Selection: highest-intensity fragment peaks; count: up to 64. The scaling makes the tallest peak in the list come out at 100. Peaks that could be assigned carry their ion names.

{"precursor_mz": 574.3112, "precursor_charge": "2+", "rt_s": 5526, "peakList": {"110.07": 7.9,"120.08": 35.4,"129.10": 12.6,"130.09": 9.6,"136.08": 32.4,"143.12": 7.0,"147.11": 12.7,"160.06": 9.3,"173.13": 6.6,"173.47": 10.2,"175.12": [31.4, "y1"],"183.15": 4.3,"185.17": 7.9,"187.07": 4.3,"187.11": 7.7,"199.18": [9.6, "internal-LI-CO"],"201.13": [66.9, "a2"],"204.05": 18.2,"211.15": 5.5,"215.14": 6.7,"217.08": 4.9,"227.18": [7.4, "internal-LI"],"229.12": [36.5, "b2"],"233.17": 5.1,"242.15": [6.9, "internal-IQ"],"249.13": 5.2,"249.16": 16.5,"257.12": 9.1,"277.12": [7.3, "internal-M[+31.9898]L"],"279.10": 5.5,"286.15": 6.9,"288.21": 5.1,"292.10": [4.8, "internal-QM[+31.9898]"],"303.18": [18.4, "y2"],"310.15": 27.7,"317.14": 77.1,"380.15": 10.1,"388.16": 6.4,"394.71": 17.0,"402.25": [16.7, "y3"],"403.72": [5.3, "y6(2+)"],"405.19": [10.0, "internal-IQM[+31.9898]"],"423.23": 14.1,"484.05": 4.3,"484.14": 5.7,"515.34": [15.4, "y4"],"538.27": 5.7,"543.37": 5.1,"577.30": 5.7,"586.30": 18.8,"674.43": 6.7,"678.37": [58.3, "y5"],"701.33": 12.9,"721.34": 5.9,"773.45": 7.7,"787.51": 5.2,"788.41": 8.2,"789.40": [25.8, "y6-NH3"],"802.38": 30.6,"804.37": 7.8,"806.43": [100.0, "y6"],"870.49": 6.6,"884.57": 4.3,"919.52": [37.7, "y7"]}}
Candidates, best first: {"DLIQM[+31.9898]LVQR": "90%"}
Modifications: dioxidation on M5 | Elemental formula: C48H86N14O16S | Bonds covered: 7 of 8 | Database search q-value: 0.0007

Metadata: The origin of the sample is Sus scrofa. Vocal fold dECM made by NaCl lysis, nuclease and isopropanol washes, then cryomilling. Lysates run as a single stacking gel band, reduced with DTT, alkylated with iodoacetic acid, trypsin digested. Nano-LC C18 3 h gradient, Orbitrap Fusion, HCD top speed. Recorded for this sample: material: small intestinal submucosa; treatment: decellularized (commercial). The sample was digested using trypsin. Data were collected on Orbitrap Fusion.